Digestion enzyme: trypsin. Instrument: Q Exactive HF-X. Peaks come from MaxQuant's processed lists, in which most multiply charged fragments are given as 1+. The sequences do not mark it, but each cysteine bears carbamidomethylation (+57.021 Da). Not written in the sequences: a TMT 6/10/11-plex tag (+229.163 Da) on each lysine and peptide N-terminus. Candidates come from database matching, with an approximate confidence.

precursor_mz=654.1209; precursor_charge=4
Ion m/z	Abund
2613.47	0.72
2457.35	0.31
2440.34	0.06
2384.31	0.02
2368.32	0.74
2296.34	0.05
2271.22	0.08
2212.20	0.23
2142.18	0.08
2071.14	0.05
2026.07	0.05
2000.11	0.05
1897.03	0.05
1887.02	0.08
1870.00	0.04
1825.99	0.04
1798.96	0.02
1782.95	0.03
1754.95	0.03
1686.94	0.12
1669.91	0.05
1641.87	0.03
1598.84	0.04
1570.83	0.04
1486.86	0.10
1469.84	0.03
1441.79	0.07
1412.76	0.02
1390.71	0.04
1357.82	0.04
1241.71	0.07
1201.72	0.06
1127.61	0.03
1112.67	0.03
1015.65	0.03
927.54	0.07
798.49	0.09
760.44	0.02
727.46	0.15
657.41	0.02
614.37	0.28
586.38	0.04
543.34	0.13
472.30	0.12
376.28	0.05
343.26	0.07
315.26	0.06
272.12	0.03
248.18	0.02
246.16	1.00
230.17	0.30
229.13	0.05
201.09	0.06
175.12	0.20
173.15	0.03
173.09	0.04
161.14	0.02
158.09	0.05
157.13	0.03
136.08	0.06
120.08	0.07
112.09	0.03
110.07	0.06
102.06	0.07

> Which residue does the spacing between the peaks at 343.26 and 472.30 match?
gap=129.04; residue=glutamate (E); residue mass=129.04

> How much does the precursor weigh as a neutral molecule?
2612.454 Da, from (m/z − 1.00728) × 4.

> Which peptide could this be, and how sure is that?
LEAAIAEAEERGELALKDAR, probability 0.99

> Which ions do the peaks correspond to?
- 102.06: immonium E
- 112.09: immonium R-NH3
- 158.09: y1-NH3
- 173.09: internal-EA-CO
- 175.12: y1
- 201.09: internal-EA
- 229.13: y2-NH3
- 230.17: intact tag
- 246.16: y2
- 272.12: internal-EAA
- 315.26: a1
- 343.26: b1
- 472.30: b2
- 543.34: b3
- 586.38: a4
- 614.37: b4
- 657.41: internal-ALKD
- 727.46: b5
- 798.49: b6
- 927.54: b7
- 1015.65: y7
- 1127.61: b9
- 1201.72: y9
- 1357.82: y10
- 1412.76: b11
- 1469.84: y11-NH3
- 1486.86: y11
- 1669.91: y13-NH3
- 1686.94: y13
- 1754.95: a15
- 1782.95: b15
- 1798.96: y14-NH3
- 1870.00: y15-NH3
- 1887.02: y15
- 2000.11: y16
- 2071.14: y17
- 2142.18: y18
- 2271.22: y19
- 2368.32: b18
- 2613.47: parent

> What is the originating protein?
Keratin, type II cytoskeletal 7 (KRT7, P08729), residues 332 to 351.

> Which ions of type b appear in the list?
b1, b2, b3, b4, b5, b6, b7, b9, b11, b15 and b18.